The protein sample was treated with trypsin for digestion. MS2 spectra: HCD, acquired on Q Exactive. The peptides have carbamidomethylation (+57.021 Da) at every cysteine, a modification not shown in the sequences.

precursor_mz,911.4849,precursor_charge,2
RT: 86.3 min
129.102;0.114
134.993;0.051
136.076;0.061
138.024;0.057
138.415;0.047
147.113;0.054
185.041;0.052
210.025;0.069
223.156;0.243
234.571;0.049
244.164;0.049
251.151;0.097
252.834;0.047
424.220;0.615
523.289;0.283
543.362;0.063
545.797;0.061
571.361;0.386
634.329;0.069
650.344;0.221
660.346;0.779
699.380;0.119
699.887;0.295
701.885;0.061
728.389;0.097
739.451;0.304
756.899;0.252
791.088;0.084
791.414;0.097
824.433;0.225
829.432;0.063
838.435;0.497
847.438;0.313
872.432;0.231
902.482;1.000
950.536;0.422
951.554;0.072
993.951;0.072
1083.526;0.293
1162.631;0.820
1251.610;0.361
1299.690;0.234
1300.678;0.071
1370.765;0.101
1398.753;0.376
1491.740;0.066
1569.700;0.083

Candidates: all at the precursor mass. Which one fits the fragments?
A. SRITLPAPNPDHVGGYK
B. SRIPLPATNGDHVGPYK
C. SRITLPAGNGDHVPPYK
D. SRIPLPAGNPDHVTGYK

Final answer: A, SRITLPAPNPDHVGGYK.

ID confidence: very strong
Interpreted peaks:
129.10 y1-H2O
136.08 immonium Y
147.11 y1
424.22 y4
523.29 y5
543.36 a5
571.36 b5
650.34 b12++
660.35 y6
699.89 b13++
728.39 b14++
739.45 b7
756.90 b15++
829.43 b16-H2O++
838.44 b16++
872.43 y8
902.48 p-H2O++
950.54 b9
1083.53 y10
1162.63 b11
1251.61 y12
1299.69 b12
1370.77 a13
1398.75 b13